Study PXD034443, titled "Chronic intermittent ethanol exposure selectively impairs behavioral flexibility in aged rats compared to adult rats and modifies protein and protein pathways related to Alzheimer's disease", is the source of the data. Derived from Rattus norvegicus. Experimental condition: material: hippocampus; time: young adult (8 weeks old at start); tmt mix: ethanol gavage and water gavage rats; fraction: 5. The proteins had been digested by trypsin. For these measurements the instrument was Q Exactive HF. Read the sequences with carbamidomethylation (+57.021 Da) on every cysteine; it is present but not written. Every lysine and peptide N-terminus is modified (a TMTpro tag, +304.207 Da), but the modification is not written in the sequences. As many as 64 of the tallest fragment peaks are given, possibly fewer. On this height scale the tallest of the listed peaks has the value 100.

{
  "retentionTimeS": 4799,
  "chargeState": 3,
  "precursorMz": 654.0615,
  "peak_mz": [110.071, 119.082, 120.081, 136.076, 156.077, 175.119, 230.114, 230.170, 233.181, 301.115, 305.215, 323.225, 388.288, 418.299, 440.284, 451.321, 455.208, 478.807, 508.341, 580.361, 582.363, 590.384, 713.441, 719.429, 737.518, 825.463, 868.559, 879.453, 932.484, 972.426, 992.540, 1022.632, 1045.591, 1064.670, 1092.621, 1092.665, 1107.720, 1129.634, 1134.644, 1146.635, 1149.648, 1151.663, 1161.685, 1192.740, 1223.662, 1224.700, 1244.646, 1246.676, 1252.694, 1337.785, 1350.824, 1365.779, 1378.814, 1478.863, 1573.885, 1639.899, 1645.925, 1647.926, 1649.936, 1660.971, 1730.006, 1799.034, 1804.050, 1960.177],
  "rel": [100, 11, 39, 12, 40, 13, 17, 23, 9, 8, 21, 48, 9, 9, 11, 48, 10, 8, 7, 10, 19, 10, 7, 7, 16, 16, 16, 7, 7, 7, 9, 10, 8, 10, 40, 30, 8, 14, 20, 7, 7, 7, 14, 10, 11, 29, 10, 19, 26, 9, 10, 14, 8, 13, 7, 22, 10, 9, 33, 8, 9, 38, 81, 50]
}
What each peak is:
y1 451.32
y2 582.36
y4 825.46
y7 1092.62
y8 1223.66
b1 737.52
b2 868.56
b4 1022.63
b6 1192.74
b7 1378.81
a7 1350.82
precursor 1960.18
cleaved tag 305.22
Rank 1: KMPGLGWMK (0.99)
Modifications: only the fixed ones | Formula: C72[13C]21H153N15[15N]6O19S2 | Explained intensity: 23% | Precursor neutral mass: 1959.163 Da | Stretches of unproven order: P3-G4